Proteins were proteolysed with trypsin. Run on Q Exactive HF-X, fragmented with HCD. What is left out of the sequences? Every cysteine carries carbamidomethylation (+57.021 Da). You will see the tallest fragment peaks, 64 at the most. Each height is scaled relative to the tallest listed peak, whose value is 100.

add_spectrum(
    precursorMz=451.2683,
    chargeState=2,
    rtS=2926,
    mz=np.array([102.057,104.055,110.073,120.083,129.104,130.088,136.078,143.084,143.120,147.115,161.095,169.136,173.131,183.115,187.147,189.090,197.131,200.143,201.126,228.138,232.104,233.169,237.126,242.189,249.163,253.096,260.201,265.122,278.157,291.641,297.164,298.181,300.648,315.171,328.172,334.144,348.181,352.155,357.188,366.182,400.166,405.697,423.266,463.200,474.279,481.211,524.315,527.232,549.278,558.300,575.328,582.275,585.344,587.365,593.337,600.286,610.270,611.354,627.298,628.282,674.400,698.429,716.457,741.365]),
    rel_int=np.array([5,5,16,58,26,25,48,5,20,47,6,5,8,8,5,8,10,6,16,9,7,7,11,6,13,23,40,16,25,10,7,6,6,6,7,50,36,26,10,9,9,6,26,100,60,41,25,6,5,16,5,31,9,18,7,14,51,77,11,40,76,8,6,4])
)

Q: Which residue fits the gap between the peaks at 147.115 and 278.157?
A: The difference is 131.042, which corresponds to methionine (M), residue mass 131.040.

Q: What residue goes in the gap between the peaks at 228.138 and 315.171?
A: The gap equals 87.033 and corresponds to serine (S), which has a residue mass of 87.032.

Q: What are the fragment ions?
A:
147.12	y1
278.16	y2
474.28	y4
587.37	y5
674.40	y6
228.14	b3
315.17	b4
129.10	y1-H2O
130.09	y1-NH3
297.16	b4-H2O
200.14	a3
298.18	internal-SLP
328.17	internal-PVM
104.06	immonium M

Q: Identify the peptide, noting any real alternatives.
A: GGISLPVMK (0.99)